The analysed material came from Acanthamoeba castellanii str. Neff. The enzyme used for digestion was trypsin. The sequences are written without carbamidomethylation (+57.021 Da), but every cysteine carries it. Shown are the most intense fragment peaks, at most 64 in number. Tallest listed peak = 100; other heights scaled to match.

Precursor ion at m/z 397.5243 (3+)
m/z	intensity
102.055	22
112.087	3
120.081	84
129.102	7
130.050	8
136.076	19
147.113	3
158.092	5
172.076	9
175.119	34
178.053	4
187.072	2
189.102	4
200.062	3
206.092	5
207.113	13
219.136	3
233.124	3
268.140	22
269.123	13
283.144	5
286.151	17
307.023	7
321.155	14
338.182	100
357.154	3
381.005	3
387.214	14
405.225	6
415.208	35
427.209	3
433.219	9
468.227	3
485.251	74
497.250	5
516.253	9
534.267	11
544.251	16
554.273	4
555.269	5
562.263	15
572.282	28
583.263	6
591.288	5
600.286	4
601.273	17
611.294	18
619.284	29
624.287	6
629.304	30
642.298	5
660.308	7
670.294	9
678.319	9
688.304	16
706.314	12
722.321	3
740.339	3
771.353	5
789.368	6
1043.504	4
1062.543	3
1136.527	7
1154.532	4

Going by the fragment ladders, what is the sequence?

A precursor at m/z 397.5243 with charge 3+ means a neutral mass of 1189.551 Da.

The y series goes from the C-terminus, and its starting value is water plus a proton (19.018):
y1 175.119: +156.101 = R
y2 338.182: +163.063 = Y
y3 485.251: +147.069 = F
y4 572.282: +87.031 = S
y5 629.304: +57.022 = G
From the end of the y ladder to the whole peptide (MH+): 561.25 = an unread stretch

b ions in order from the N-terminus, measured from a proton (1.007):
b2 286.151: +285.144 = a gap that fits E + R, or V + W (order open)
b3 433.219: +147.068 = F
b4 562.263: +129.044 = E
b5 619.284: +57.021 = G
b6 706.314: +87.030 = S
From the last b ion to the whole peptide (MH+, less water): 466.23 = an unread stretch

Putting the steps together: [285.144]FEGSFYR. This is not a full sequence.

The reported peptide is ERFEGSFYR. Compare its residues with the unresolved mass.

285.144 Da is ER, whose residues add up to 285.144.
The whole peptide comes to 1189.552 Da, against 1189.551 measured.

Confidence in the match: very strong
Ions assigned: a1+ (102.06), immonium R-NH3 (112.09), immonium F (120.08), immonium Y (136.08), y1-NH3+ (158.09), y1+ (175.12), internal EG (187.07), b2-H2O+ (268.14), b2-NH3+ (269.12), b2+ (286.15), y2-NH3+ (321.16), y2+ (338.18), a3+ (405.23), b3-H2O+ (415.21), b3+ (433.22), y3-NH3+ (468.23), y3+ (485.25), a4+ (534.27), b4-H2O+ (544.25), y4-H2O+ (554.27), b4+ (562.26), y4+ (572.28), a5+ (591.29), b5-H2O+ (601.27), y5-H2O+ (611.29), b5+ (619.28), y5+ (629.30), a6+ (678.32), b6-H2O+ (688.30), b6+ (706.31), y6-H2O+ (740.34), y8-H2O+ (1043.50)